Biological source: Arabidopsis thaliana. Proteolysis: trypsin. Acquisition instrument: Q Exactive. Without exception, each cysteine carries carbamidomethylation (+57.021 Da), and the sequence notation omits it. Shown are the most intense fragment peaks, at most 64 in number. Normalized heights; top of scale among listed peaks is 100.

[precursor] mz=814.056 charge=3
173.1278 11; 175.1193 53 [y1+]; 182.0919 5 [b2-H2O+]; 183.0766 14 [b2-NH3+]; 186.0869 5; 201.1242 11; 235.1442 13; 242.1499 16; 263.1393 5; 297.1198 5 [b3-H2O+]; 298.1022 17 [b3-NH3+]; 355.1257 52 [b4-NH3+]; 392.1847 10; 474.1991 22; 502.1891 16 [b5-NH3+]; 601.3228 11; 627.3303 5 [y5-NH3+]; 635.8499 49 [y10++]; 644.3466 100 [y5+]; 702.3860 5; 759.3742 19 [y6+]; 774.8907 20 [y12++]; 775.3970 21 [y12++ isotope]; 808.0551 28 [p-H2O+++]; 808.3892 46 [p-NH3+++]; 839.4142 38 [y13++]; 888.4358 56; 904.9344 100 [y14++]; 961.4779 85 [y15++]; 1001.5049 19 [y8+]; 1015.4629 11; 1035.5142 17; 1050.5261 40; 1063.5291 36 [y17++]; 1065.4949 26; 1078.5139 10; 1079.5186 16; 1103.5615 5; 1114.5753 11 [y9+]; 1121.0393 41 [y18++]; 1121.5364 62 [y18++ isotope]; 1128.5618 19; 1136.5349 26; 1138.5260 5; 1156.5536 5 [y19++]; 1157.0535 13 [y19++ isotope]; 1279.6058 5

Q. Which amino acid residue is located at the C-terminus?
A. Arginine (R).

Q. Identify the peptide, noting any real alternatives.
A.
- QADGFLMEYDRLLEDNQNLR [99%]